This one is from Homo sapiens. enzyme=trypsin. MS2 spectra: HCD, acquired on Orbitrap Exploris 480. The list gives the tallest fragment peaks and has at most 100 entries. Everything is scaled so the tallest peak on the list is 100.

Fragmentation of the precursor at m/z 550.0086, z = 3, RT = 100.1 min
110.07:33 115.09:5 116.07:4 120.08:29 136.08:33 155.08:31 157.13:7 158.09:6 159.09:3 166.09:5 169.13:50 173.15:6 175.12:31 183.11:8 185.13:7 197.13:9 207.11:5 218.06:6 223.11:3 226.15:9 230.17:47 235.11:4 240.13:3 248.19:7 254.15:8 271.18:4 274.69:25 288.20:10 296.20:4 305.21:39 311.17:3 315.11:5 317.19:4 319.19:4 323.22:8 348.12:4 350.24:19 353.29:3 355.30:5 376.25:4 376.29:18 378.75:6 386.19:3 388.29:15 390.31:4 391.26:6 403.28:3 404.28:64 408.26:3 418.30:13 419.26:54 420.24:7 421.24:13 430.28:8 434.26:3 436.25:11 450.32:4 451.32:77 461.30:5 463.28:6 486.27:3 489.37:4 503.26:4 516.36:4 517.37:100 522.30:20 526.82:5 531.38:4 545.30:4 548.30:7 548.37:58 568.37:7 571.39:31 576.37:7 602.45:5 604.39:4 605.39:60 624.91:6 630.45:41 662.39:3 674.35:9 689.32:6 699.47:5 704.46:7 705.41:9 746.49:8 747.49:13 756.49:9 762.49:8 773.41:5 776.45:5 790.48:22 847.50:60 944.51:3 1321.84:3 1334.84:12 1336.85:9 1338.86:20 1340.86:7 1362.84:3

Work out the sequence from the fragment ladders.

A precursor at m/z 550.0086 with charge 3+ means a neutral mass of 1647.004 Da.

y ions, from the C-terminus, starting at water plus a proton (19.018):
y1 451.32: +432.30 = K(+304.21)
y2 548.37: +97.05 = P
y3 605.39: +57.02 = G
y4 704.46: +99.07 = V
From the end of the y ladder to the whole peptide (MH+): 943.55 = a gap, left open

Take a proton (1.007) as the start and read the b series from the N-terminus:
b1 404.28: +403.27 = V with the terminal +304.21
b2 517.37: +113.09 = L/I
b3 630.45: +113.08 = L/I
b4 790.48: +160.03 = C(+57.02)
b5 847.50: +57.02 = G

Joining the ladders at b 847.50 and y 704.46: 97.06 = P

The matched peptide reads [+304.2071]-VLLC[+57.0215]GPVGPK[+304.2071] and has a calculated mass of 1647.004 Da. Note that the steps do not separate L from I.

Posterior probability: 99%
Peak labels: 451.32 -> y1 | 548.37 -> y2 | 274.69 -> y2²⁺ | 605.39 -> y3 | 704.46 -> y4 | 404.28 -> b1 | 517.37 -> b2 | 630.45 -> b3 | 790.48 -> b4 | 847.50 -> b5 | 376.29 -> a1 | 489.37 -> a2 | 602.45 -> a3 | 762.49 -> a4 | 254.15 -> GPV internal | 311.17 -> GPVG internal | 315.11 -> C[+57.0215]GP internal | 305.21 -> cleaved tag